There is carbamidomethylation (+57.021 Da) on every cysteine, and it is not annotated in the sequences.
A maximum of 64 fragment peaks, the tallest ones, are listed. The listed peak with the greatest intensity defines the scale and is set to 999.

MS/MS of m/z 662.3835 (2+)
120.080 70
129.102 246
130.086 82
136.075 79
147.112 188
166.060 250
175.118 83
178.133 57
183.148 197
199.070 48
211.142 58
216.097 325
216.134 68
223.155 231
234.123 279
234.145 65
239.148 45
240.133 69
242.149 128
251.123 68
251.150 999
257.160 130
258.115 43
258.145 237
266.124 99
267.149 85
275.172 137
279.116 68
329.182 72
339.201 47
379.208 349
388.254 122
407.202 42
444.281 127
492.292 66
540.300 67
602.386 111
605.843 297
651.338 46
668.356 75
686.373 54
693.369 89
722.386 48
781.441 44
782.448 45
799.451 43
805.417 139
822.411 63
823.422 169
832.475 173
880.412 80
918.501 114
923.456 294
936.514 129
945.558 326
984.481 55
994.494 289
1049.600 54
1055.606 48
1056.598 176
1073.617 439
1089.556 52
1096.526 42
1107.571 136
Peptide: LHQLTETLIQK [0.99]
Mods: none; Monoisotopic mass: 1322.7558 Da; Precursor error: -2.5 ppm; Backbone bonds with an ion: 9 of 10; Source protein: Golgin subfamily A member 5 (GOLGA5, Q8TBA6); Residues: 591-601; Measured neutral mass: 1322.752 Da; Order not shown by the fragments: T5-E6
Identified fragments:
129.102	y1-H2O
130.086	y1-NH3
147.112	y1
223.155	a2
242.149	int. QL
251.150	b2
257.160	y2-H2O
258.145	y2-NH3
266.124	int. HQ
275.172	y2
379.208	b3
388.254	y3
492.292	b4
602.386	y5
605.843	y10^2+
722.386	b6
805.417	b7-H2O
823.422	b7
832.475	y7
918.501	b8-H2O
936.514	b8
945.558	y8
1049.600	b9
1055.606	y9-H2O
1056.598	y9-NH3
1073.617	y9
Probably mixed in: TNLATENQYLR (2+, m/z 661.84): y1 175.118, b2 216.097, b3 329.182, y5 693.369, y6 822.411, y7 923.456, y8 994.494, y9 1107.571

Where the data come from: This one is from Homo sapiens. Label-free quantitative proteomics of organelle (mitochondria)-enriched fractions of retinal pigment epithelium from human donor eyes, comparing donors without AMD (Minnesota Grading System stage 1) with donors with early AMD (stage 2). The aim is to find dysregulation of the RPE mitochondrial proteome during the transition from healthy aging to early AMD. Sample details: material: retinal pigment epithelium, organelle-enriched fraction; clinical group: no AMD (Minnesota Grading System stage 1). Proteins were proteolysed with trypsin. For these measurements the instrument was Orbitrap Fusion Lumos.